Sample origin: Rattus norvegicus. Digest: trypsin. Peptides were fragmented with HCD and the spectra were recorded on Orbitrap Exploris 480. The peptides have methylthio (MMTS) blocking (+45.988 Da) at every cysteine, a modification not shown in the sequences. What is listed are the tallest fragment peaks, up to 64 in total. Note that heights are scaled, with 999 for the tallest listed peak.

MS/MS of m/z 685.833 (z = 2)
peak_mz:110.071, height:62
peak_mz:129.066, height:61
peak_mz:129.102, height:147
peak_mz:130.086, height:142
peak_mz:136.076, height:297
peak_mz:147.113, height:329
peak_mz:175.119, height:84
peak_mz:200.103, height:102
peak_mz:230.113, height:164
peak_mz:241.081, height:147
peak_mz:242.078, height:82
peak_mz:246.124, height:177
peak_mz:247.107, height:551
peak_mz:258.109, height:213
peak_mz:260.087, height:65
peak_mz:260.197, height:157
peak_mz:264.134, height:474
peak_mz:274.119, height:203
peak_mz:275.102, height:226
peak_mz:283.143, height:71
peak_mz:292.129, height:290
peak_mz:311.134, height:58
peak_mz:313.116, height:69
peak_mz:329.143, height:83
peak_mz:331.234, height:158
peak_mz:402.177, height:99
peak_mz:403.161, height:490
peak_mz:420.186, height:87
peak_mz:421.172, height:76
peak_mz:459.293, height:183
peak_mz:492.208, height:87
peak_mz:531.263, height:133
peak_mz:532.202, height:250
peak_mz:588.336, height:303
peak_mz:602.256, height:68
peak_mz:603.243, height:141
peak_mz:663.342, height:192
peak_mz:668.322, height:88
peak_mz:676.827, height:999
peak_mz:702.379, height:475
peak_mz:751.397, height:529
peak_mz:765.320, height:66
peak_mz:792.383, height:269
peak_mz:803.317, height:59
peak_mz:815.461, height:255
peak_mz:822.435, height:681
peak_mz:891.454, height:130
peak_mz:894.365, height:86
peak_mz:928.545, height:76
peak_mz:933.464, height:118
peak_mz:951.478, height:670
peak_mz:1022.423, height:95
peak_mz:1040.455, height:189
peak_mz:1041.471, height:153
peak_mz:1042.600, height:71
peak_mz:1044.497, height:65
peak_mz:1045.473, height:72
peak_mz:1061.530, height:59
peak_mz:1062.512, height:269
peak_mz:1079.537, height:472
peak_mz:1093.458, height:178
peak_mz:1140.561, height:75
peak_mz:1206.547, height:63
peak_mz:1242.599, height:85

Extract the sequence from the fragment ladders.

In neutral form, the 2+ precursor at m/z 685.833 has a mass of 1369.651 Da.

y series (read from the C-terminus; start 19.018, water plus a proton):
y1 147.113: +128.095 = K
y2 260.197: +113.084 = L/I
y3 331.234: +71.037 = A
y4 459.293: +128.059 = Q
y5 588.336: +129.043 = E
y6 751.397: +163.061 = Y
y7 822.435: +71.038 = A
y8 951.478: +129.043 = E
y9 1079.537: +128.059 = Q
y10 1242.599: +163.062 = Y
End of the y ladder to MH+: 128.06 = Q

b series | from N-terminus | start H+ (1.007):
b2 292.129: +291.122 = a mass that would fit Q + Y
b3 420.186: +128.057 = Q

The matching sequence is QYQEAYEQALK, which has a calculated mass of 1369.651 Da. Caveat: nothing in these steps tells L from I.

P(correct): 0.99
Peak identities: [(676.827, "precursor-H2O++"), (822.435, "y7"), (951.478, "y8"), (751.397, "y6"), (403.161, "b3-NH3"), (264.134, "a2"), (1079.537, "y9"), (147.113, "y1"), (588.336, "y5"), (136.076, "imm. Y"), (292.129, "b2"), (1062.512, "y9-NH3"), (532.202, "b4-NH3"), (275.102, "b2-NH3"), (258.109, "internal QE"), (274.119, "b2-H2O"), (459.293, "y4"), (1093.458, "b9-H2O"), (230.113, "internal QE-CO"), (331.234, "y3"), (260.197, "y2"), (129.102, "y1-H2O"), (130.086, "y1-NH3"), (603.243, "b5-NH3"), (531.263, "y9-H2O++"), (933.464, "y8-H2O"), (200.103, "internal QA"), (402.177, "b3-H2O"), (1022.423, "b8-H2O"), (492.208, "internal YQEA"), (420.186, "b3"), (894.365, "b7-H2O"), (1242.599, "y10"), (329.143, "internal QEA"), (421.172, "internal YQE"), (602.256, "b5-H2O"), (765.320, "b6-H2O"), (1206.547, "b10-H2O"), (1061.530, "y9-H2O"), (311.134, "internal QEA-H2O")]